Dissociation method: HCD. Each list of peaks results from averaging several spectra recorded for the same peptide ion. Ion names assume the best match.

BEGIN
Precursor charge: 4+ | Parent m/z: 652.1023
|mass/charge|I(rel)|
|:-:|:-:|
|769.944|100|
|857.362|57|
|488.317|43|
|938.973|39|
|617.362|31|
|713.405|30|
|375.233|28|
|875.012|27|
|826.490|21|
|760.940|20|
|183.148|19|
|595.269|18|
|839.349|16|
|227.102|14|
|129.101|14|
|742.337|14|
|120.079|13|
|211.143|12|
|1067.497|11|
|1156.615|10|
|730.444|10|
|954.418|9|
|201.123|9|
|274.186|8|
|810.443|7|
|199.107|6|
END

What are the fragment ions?
274.186 -> y_2 +VR, 375.233 -> y_3 +T, 488.317 -> y_4 +L, 617.362 -> y_5 +E, 730.444 -> y_6 +L, 1156.615 -> y_10, 713.405 -> y_12²⁺ +LR, 769.944 -> y_13²⁺ +L, 826.490 -> y_14²⁺ +I, 875.012 -> y_15²⁺ +P, 595.269 -> b_5, 742.337 -> b_6 +F, 857.362 -> b_7 +D, 954.418 -> b_8 +P, 1067.497 -> b_9 +I, 760.940 -> y_13-H2O²⁺, 839.349 -> b_7-H2O, 183.148 -> int. PI-CO, 199.107 -> int. PE-CO, 201.123 -> int. TV, 211.143 -> int. PI, 227.102 -> int. PE, 120.079 -> imm(F)

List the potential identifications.
E[Glu->pyro-Glu]EKPEFDPILLRPVDDLELTVR
Assignment confidence: secure, 99%

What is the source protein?
DNA-directed RNA polymerase subunit alpha (rpoA, P0A7Z4), residues 244 to 265.

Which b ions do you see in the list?
b5, b6, b7, b8 and b9.

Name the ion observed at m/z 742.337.
m/z 742.337 is b_6: the first 6 residues (EEKPEF), charge 1+.